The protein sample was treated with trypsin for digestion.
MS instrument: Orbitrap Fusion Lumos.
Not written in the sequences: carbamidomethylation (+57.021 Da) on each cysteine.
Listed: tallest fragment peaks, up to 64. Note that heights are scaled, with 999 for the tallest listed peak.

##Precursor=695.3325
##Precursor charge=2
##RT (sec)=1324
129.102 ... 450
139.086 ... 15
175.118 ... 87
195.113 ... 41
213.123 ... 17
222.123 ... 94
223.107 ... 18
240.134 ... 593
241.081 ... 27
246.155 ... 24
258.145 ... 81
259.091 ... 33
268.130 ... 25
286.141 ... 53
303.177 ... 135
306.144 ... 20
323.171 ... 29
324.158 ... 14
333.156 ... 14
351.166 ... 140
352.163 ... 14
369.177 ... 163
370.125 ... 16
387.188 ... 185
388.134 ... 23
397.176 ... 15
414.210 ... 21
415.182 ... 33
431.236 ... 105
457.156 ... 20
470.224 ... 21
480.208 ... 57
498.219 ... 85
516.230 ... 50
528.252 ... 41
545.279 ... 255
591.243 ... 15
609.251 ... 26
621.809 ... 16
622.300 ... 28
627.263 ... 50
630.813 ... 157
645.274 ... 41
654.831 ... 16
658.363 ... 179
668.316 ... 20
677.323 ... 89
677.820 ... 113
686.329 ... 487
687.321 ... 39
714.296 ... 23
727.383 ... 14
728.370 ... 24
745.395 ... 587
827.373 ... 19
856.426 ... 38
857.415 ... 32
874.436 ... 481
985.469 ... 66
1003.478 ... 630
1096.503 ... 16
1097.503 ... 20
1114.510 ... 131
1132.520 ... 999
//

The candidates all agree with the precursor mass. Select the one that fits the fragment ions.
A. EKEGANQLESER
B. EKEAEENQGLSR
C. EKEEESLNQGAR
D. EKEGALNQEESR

Option C. Matched fragment ions of the b and y series: 6 for A, 6 for B, 15 for C and 6 for D.

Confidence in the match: firm, 99%
Annotated peaks: 175.118 y1, 246.155 y2, 303.177 y3, 431.236 y4, 545.279 y5, 658.363 y6, 745.395 y7, 874.436 y8, 1003.478 y9, 1132.520 y10, 630.813 y11++, 258.145 b2, 387.188 b3, 516.230 b4, 645.274 b5, 414.210 y4-NH3, 528.252 y5-NH3, 727.383 y7-H2O, 728.370 y7-NH3, 856.426 y8-H2O, 857.415 y8-NH3, 985.469 y9-H2O, 1114.510 y10-H2O, 621.809 y11-H2O++, 622.300 y11-NH3++, 240.134 b2-H2O, 369.177 b3-H2O, 498.219 b4-H2O, 627.263 b5-H2O, 714.296 b6-H2O, 827.373 b7-H2O, 686.329 p-H2O++, 241.081 EE-H2O internal, 259.091 EE internal, 370.125 EEE-H2O internal, 388.134 EEE internal